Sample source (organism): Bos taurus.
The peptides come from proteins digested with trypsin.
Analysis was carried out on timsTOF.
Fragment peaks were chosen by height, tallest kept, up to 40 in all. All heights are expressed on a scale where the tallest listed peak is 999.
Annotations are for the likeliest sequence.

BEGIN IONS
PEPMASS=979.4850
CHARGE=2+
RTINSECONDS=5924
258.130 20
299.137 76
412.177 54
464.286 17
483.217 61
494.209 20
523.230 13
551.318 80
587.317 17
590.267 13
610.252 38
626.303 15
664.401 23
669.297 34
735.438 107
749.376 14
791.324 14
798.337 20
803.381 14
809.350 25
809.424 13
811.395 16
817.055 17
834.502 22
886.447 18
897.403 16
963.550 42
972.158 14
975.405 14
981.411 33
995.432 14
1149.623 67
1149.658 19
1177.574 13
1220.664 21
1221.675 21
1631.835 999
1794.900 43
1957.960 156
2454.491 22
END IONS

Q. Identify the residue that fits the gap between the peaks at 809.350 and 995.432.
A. The difference is 186.082, which corresponds to tryptophan (W), residue mass 186.079.

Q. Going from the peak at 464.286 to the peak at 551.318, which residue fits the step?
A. Between the peaks lies a gap of 87.032, matching serine (S), for which the residue mass is 87.032.

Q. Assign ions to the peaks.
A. a2 at 299.137, y4 at 464.286, int(PGEQA) at 483.217, y5 at 551.318, b5 at 610.252, y6 at 664.401, int(PGEQAW) at 669.297, y7 at 735.438, b7-18 at 791.324, b7 at 809.350, y8 at 834.502, y9 at 963.550, b8 at 995.432, y10 at 1149.623, y11 at 1220.664, y11 isotope at 1221.675, y15 at 1631.835, y16 at 1794.900, precursor at 1957.960

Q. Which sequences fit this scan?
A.
1. YYPGEQAWEVALSIFGK - 99%

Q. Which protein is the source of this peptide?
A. NLR family pyrin domain containing 14 (NLRP14, A0A3Q1LRH3), residues 66 to 82.

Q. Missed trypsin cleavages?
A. None.

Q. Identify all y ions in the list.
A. y4, y5, y6, y7, y8, y9, y10, y11, y15 and y16.